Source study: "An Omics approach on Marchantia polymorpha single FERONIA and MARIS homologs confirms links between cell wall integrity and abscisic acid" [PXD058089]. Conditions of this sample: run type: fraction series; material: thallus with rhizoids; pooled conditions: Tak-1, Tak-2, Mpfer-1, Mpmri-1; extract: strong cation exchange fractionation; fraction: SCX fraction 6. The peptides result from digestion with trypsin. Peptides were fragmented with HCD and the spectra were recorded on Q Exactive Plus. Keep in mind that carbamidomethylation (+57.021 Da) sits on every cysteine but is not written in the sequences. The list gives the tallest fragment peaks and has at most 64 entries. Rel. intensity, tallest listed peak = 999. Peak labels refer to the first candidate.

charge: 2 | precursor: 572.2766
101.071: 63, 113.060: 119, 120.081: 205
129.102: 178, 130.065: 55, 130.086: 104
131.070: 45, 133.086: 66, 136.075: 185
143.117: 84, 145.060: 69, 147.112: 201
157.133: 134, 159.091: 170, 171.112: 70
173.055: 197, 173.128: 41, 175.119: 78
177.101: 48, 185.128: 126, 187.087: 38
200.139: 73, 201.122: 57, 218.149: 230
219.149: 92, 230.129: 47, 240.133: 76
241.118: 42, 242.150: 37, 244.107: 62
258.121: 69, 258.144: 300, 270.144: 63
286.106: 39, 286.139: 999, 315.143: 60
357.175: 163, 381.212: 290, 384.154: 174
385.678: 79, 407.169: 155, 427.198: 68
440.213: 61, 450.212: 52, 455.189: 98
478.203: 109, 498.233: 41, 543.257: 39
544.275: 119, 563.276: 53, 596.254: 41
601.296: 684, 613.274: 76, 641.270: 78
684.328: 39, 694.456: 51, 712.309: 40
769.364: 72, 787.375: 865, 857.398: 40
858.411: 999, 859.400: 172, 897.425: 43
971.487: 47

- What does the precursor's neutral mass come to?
  It comes to 1142.539 Da, via (m/z − 1.00728) × 2.

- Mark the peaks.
  * 147.112 = y1
* 218.149 = y2
* 381.212 = y3
* 544.275 = y4
* 601.296 = y5
* 787.375 = y6
* 858.411 = y7
* 971.487 = y8
* 173.055 = b2
* 286.139 = b3
* 357.175 = b4
* 543.257 = b5
* 129.102 = y1-H2O
* 130.086 = y1-NH3
* 200.139 = y2-H2O
* 201.122 = y2-NH3
* 385.678 = y6-NH3^2
* 145.060 = a2
* 258.144 = a3
* 143.117 = internal GL-CO
* 157.133 = internal LA-CO
* 171.112 = internal GL
* 185.128 = internal LA
* 230.129 = internal AW-CO
* 242.150 = internal GLA
* 244.107 = internal WG
* 258.121 = internal AW
* 315.143 = internal AWG
* 384.154 = internal GYY
* 407.169 = internal WGY
* 455.189 = internal GYYA
* 478.203 = internal AWGY
* 136.075 = immonium Y
* 159.091 = immonium W

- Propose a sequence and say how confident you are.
  DGLAWGYYAK (confident, 99%)

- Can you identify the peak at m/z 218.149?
  m/z 218.149 is assigned as y2, that is, the last 2 residues (AK), charge 1+.

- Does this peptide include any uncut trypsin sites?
  No missed sites.

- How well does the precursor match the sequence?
  Since the calculated m/z is 572.2771, the error works out to -0.9 ppm.